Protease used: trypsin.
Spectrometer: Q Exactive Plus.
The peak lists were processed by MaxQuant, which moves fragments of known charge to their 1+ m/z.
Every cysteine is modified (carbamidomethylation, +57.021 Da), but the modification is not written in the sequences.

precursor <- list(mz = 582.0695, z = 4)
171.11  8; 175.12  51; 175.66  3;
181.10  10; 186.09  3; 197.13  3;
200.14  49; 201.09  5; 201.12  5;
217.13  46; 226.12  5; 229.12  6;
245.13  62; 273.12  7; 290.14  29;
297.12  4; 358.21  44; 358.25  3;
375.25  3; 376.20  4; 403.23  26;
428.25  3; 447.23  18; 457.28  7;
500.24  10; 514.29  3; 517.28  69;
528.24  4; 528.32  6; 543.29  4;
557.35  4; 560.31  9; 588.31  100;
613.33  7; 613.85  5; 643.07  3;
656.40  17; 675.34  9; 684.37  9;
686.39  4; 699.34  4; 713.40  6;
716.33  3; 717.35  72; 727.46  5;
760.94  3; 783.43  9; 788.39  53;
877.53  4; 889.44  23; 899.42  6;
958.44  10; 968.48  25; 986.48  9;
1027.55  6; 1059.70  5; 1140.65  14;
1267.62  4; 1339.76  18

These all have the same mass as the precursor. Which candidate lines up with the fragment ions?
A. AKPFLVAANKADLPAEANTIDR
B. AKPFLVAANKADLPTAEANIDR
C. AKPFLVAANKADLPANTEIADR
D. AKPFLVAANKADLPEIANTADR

B, sequence AKPFLVAANKADLPTAEANIDR. Looking at matched b and y ions, we get 10 for A, 14 for B, 10 for C and 12 for D.

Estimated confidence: 0.99
Ion assignments: [(171.11, "int(VA)"), (175.12, "y1"), (186.09, "int(AN)"), (200.14, "b2"), (201.09, "int(AE)"), (201.12, "int(DL-CO)"), (217.13, "int(PF-CO)"), (229.12, "int(DL)"), (245.13, "int(PF)"), (273.12, "y2-NH3"), (290.14, "y2"), (358.21, "int(PFL)"), (403.23, "y3"), (428.25, "int(KADL)"), (457.28, "int(PFLV)"), (500.24, "y4-NH3"), (517.28, "y4"), (528.32, "int(PFLVA)"), (557.35, "b5"), (588.31, "y5"), (613.85, "b12 2+"), (699.34, "y6-H2O"), (717.35, "y6"), (727.46, "b7"), (760.94, "b15-NH3 2+"), (788.39, "y7"), (889.44, "y8"), (968.48, "y9-H2O"), (986.48, "y9"), (1267.62, "y12-H2O"), (1339.76, "b13")]